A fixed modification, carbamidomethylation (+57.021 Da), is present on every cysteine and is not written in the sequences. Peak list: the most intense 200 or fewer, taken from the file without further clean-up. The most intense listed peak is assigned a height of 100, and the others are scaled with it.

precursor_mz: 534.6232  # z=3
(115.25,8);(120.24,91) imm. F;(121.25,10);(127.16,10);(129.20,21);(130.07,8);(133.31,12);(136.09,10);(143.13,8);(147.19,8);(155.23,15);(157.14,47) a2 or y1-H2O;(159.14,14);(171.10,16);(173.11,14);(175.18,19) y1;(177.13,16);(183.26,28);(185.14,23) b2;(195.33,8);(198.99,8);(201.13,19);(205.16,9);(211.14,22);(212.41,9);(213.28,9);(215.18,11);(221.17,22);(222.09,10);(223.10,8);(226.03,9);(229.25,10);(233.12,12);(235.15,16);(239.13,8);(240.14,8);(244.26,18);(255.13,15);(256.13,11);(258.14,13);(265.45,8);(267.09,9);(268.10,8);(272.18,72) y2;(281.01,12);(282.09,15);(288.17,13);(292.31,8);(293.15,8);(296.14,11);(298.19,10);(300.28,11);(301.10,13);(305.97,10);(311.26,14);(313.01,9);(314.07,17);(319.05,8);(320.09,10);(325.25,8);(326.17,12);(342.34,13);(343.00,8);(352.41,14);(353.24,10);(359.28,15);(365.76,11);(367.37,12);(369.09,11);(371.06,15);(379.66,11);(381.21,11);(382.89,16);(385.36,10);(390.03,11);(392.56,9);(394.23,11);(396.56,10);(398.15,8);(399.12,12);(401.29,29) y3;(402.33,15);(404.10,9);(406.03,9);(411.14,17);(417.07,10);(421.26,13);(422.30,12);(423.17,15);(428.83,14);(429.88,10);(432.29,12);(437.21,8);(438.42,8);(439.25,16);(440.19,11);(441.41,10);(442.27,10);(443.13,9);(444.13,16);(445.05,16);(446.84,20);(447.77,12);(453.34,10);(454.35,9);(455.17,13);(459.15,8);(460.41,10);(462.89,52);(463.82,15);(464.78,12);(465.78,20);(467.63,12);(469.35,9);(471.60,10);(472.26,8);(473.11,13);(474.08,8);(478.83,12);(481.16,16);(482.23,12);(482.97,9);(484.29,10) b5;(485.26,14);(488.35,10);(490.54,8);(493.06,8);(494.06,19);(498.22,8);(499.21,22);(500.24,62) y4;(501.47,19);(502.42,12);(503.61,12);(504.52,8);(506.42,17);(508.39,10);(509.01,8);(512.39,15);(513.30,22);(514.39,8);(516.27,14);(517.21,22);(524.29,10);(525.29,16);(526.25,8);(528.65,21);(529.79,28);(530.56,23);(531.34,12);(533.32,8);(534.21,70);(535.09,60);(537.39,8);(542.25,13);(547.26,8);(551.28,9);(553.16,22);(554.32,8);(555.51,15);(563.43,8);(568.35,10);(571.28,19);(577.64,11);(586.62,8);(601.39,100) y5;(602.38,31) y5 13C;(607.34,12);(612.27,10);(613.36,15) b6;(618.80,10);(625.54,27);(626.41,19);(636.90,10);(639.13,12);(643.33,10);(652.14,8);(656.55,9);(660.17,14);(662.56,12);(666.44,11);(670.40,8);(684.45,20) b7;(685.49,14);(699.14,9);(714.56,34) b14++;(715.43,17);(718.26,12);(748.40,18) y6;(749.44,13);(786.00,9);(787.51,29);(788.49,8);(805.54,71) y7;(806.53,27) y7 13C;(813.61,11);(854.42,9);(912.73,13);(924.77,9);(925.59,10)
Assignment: LAEGLEALGFTVEPR
Probability: 0.99
PTMs: none | Formula: C72H116N18O23 | Theoretical neutral mass: 1600.8461 Da | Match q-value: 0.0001 | Protein match: Glycine dehydrogenase (decarboxylating) (gcvP, A0AAX3WJE4) | Organism: Methylorubrum extorquens | Precursor neutral mass: 1600.848 Da

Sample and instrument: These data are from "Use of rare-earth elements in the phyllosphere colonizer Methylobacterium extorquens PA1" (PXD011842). organism=Methylorubrum extorquens PA1. Sample conditions: strain: PA1; material: bacterial cells; setting: in planta (Arabidopsis thaliana phyllosphere). Digestion was done with trypsin. Instrument: Orbitrap Fusion (fragmentation by HCD). The fragment scans are low resolution (about ±0.5 m/z).